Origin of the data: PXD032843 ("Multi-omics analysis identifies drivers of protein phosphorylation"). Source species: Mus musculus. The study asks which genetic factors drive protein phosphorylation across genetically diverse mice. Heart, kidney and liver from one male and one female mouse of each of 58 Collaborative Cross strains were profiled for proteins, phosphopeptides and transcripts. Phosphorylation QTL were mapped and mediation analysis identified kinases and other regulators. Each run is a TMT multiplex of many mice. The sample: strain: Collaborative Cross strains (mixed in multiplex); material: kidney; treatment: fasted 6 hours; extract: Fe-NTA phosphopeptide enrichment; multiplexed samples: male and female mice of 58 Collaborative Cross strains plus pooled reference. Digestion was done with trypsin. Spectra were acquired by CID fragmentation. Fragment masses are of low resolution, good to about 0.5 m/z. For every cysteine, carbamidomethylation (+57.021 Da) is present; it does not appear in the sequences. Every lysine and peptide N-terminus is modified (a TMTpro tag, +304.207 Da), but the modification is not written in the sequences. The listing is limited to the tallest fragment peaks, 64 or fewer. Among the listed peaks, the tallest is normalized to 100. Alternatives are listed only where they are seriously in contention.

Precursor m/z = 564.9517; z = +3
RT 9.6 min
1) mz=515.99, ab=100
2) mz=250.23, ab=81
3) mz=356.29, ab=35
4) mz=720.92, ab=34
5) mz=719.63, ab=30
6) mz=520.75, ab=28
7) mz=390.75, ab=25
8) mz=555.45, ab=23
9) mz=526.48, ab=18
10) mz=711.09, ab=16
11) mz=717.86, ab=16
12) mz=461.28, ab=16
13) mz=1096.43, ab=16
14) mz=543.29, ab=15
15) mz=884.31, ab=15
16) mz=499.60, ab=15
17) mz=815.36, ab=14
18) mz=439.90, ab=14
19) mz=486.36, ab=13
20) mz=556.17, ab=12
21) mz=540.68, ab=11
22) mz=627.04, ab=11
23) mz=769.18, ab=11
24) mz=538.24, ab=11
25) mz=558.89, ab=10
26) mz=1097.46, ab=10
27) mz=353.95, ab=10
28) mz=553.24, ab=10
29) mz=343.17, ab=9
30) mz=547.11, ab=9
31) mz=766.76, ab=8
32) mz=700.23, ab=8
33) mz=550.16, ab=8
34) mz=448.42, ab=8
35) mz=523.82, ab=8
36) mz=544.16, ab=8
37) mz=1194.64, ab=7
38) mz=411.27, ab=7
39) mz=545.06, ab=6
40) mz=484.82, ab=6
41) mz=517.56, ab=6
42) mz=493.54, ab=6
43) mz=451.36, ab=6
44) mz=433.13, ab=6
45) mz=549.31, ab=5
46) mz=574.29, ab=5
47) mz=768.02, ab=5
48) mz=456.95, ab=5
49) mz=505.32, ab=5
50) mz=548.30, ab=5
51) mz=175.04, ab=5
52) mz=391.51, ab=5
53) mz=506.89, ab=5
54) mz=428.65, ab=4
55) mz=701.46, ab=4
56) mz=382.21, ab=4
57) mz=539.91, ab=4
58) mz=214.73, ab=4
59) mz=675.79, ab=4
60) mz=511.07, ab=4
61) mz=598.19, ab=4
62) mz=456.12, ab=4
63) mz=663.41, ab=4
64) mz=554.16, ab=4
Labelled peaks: {"y1+": 175.04, "y3++": 214.73, "y4++": 250.23, "y6++": 356.29, "y7-H3PO4++": 390.75, "y3-NH3+": 411.27, "a2+": 433.13, "y7++": 439.90, "y8-H3PO4++": 448.42, "b2+": 461.28, "y9-H2O++": 523.82, "b8++": 540.68, "precursor-H2O+++": 558.89, "b5+": 700.23, "b12-H3PO4++ or y6+": 711.09, "b6+": 815.36, "b7-H3PO4+": 884.31, "b9-H3PO4+": 1096.43, "b9-H3PO4+ M+1": 1097.46, "b9+": 1194.64}
Potential peptides:
  GVAPADS[+79.9663]PDAPRR - near certain, 99%
Mods: phosphorylation on S7 | Formula: C62[13C]7H115N20[15N]2O25P | Calculated monoisotopic mass: 1691.8317 Da | Error: +0.9 ppm | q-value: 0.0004 | Source protein: Ankyrin repeat and IBR domain-containing protein 1 (Ankib1, Q6ZPS6) | Position in protein: 732-744 | Neutral mass: 1691.833 Da